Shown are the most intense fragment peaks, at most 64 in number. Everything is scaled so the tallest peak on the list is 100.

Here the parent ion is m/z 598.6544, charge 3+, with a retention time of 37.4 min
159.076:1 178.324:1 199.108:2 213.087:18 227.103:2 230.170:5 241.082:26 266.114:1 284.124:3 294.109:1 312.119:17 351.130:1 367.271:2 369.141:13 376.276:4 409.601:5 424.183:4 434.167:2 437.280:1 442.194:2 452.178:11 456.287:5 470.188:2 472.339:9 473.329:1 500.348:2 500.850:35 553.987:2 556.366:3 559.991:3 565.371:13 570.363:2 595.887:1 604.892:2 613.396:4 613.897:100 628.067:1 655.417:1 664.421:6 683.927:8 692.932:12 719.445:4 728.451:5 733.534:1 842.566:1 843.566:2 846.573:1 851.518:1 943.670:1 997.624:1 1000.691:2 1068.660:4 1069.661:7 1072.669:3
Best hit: (ac)-S(ph)EAGTPEGPIK(tmt)K(tmt) (0.99)
Theoretical neutral mass: 1792.9378 Da; Backbone bonds with an ion: 9 of 11; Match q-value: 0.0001; Taxon: Mus musculus; Order taken from the database: S1-E2, P9-I10
Assigned peaks:
  159.076 int GT
  199.108 int TP
  227.103 int PE
  230.170 intact tag
  241.082 b(2)-H3PO4+
  266.114 int PEG-H2O
  284.124 int PEG
  312.119 b(3)-H3PO4+
  367.271 y(2)++
  369.141 b(4)-H3PO4+
  376.276 y(1)+
  470.188 b(5)-H3PO4+
  472.339 y(4)++
  500.850 y(5)++
  556.366 y(6)-H2O++
  565.371 y(6)++
  604.892 y(7)-H2O++
  613.897 y(7)++
  655.417 y(8)-H2O++
  664.421 y(8)++
  683.927 y(9)-H2O++
  692.932 y(9)++
  719.445 y(10)-H2O++
  728.451 y(10)++
  733.534 y(2)+
  851.518 int PEGPIK(tmt)
  943.670 y(4)+
  1000.691 y(5)+

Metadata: The biological source of the sample is Mus musculus. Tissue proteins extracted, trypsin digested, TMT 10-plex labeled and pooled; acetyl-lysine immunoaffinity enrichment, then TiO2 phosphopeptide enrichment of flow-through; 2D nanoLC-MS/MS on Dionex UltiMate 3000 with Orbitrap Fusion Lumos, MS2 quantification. Sample conditions: strain: C57BL/6J; material: quadriceps muscle; extract: TiO2 phosphopeptide enrichment (acetyl-lysine flow-through); sex: male; mixed groups: young, aged, aged + Corylin, pooled reference. Protease: trypsin. Mass spectrometer: Orbitrap Fusion Lumos.